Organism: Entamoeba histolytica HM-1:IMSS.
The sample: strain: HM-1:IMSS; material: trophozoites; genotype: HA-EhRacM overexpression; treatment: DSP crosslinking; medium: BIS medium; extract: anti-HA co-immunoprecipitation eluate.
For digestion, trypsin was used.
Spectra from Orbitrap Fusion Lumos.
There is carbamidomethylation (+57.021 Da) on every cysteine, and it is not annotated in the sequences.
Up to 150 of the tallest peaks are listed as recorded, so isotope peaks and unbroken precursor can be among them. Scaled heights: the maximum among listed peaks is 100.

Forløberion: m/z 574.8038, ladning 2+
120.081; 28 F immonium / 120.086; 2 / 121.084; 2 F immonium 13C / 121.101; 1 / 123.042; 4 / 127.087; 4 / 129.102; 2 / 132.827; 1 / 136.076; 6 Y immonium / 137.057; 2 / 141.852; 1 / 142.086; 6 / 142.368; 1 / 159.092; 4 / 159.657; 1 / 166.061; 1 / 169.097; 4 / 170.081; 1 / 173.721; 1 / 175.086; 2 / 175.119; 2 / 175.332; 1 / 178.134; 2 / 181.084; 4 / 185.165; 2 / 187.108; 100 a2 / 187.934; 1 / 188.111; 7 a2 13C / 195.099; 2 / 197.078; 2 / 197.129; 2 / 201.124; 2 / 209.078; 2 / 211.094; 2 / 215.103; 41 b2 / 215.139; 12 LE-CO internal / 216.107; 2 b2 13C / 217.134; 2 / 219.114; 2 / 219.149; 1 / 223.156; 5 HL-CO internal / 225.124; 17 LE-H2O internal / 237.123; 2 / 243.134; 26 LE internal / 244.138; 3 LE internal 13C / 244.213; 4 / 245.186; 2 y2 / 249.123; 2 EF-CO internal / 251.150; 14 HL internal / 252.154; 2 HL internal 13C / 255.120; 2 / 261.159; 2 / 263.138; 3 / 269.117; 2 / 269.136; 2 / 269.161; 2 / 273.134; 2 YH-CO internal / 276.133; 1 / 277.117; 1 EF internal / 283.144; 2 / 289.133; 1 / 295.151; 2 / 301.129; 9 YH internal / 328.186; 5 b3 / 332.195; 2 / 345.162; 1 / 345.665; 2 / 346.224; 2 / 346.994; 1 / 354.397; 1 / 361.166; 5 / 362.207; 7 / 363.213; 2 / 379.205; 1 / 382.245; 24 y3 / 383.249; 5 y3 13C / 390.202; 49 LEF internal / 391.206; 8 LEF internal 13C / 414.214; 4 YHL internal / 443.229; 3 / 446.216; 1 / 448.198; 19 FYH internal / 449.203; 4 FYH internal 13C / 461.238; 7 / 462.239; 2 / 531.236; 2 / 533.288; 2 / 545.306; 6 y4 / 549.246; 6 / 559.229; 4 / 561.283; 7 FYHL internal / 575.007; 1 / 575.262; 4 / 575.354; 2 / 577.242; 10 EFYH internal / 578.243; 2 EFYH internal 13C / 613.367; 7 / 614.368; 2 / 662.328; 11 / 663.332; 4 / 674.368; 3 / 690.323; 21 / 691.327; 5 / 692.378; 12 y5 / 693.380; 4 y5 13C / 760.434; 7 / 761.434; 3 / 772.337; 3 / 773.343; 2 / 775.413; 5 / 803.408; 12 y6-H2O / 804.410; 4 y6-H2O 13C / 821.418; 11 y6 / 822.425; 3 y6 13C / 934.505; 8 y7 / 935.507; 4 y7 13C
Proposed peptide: DVLEFYHLI, probability 0.99
Monoisotopic mass: 1147.5914 Da
Error: +1.5 ppm
Matched intensity: 68%
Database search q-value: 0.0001
Taxon: Entamoeba histolytica
Observed mass: 1147.593 Da
Residues the ladder does not order: D1-V2